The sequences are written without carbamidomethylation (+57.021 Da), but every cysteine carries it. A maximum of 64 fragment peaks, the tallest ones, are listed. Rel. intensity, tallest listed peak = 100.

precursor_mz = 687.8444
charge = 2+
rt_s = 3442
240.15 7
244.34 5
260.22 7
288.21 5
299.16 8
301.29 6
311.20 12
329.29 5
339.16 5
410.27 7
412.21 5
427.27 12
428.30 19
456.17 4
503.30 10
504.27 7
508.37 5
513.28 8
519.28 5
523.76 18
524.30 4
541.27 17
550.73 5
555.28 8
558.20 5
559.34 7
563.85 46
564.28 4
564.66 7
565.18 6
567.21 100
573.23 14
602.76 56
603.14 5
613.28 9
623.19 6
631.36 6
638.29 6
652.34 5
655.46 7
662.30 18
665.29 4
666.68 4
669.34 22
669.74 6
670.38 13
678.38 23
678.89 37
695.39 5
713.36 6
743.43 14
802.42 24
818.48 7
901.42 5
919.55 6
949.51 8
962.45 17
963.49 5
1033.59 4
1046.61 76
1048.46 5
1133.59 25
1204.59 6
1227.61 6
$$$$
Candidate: AVAPSFPDATSSPK (prob. 0.85); else AVASPFPDATSSPK (prob. 0.15)
These differ by one swap of neighbours.
PTMs: none | Backbone bonds with an ion: 7 of 13 | From protein: Uncharacterized protein (AB1Y20_022357, A0AB34JIK8) | Residues: 33-46 | Precursor neutral mass: 1373.674 Da | Order not shown by the fragments: A1-V2, D8-A9, T10-K14
What each peak is, taking the likeliest candidate:
567.21	y(11)(2+)
602.76	y(12)(2+)
678.89	prec-H2O(2+)
1133.59	y(11)
802.42	y(8)
573.23	b(6)
670.38	b(7)
311.20	a(4)
555.28	b(6)-H2O
949.51	y(9)
1204.59	y(12)
339.16	b(4)
519.28	y(5)

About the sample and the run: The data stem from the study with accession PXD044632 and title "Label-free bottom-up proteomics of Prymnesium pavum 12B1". The sample comes from Prymnesium parvum. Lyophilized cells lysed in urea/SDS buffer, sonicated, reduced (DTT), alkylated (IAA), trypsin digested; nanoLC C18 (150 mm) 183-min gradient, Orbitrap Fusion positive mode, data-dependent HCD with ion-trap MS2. Sample details: strain: 12B1; material: lyophilized cell pellet; extract: tryptic peptides (urea/SDS lysate). The peptides come from proteins digested with trypsin. The peptide ions were fragmented by CID; the mass spectrometer was Orbitrap Fusion. Low-resolution MS/MS; allow 0.5 m/z on fragment masses.